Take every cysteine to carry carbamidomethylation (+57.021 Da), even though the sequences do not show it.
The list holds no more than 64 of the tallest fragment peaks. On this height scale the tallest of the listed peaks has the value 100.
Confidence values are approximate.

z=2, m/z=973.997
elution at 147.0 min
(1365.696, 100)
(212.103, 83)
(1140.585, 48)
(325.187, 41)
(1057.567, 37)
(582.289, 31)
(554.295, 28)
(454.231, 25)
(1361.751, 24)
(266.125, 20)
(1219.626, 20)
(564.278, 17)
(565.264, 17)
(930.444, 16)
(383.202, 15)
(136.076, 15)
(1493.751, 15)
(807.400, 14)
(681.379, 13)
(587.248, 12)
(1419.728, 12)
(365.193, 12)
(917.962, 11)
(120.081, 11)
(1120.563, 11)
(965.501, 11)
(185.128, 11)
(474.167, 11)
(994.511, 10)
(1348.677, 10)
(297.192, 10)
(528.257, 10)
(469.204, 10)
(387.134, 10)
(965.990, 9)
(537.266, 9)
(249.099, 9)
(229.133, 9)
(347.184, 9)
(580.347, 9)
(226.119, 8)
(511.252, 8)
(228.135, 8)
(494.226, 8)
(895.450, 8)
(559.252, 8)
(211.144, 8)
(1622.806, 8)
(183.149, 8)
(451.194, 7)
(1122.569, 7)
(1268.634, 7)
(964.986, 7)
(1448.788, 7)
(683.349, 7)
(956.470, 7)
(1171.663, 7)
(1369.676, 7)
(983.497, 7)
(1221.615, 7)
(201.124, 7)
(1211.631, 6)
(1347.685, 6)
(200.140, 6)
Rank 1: PNIEGAPGAPIGNTFQHVQ
Confidence: high
Molecular formula: C86H131N25O27; Theoretical neutral mass: 1945.9646 Da; Matched intensity: 62%; Observed mass: 1945.979 Da
Annotation:
(1365.696, 100) (y13)
(212.103, 83) (b2)
(1140.585, 48) (y10)
(325.187, 41) (b3)
(1057.567, 37) (n/a)
(582.289, 31) (b6)
(554.295, 28) (a6)
(454.231, 25) (b4)
(1361.751, 24) (n/a)
(266.125, 20) (int. QH)
(1219.626, 20) (n/a)
(564.278, 17) (b6-H2O)
(565.264, 17) (b6-NH3)
(930.444, 16) (y8)
(383.202, 15) (y3)
(136.076, 15) (n/a)
(1493.751, 15) (y15)
(807.400, 14) (b9)
(681.379, 13) (n/a)
(587.248, 12) (n/a)
(1419.728, 12) (n/a)
(365.193, 12) (y3-H2O)
(917.962, 11) (n/a)
(120.081, 11) (imm. F)
(1120.563, 11) (n/a)
(965.501, 11) (n/a)
(185.128, 11) (n/a)
(474.167, 11) (n/a)
(994.511, 10) (n/a)
(1348.677, 10) (y13-NH3)
(297.192, 10) (a3)
(528.257, 10) (n/a)
(469.204, 10) (n/a)
(387.134, 10) (n/a)
(965.990, 9) (n/a)
(537.266, 9) (n/a)
(249.099, 9) (n/a)
(229.133, 9) (n/a)
(347.184, 9) (n/a)
(580.347, 9) (n/a)
(226.119, 8) (int. GAP)
(511.252, 8) (b5)
(228.135, 8) (y2-H2O)
(494.226, 8) (b5-NH3)
(895.450, 8) (n/a)
(559.252, 8) (n/a)
(211.144, 8) (int. PI)
(1622.806, 8) (y16)
(183.149, 8) (int. PI-CO)
(451.194, 7) (n/a)
(1122.569, 7) (y10-H2O)
(1268.634, 7) (y12)
(964.986, 7) (precursor-H2O²⁺)
(1448.788, 7) (n/a)
(683.349, 7) (y13²⁺)
(956.470, 7) (n/a)
(1171.663, 7) (n/a)
(1369.676, 7) (n/a)
(983.497, 7) (n/a)
(1221.615, 7) (n/a)
(201.124, 7) (n/a)
(1211.631, 6) (n/a)
(1347.685, 6) (y13-H2O)
(200.140, 6) (n/a)

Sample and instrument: Taxonomy: Homo sapiens. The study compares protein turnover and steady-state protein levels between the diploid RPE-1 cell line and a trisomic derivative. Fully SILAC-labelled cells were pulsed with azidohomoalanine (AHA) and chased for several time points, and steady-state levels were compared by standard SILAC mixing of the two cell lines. Conditions of this sample: strain: RPE-1; material: cells. The peptide ions were fragmented by HCD.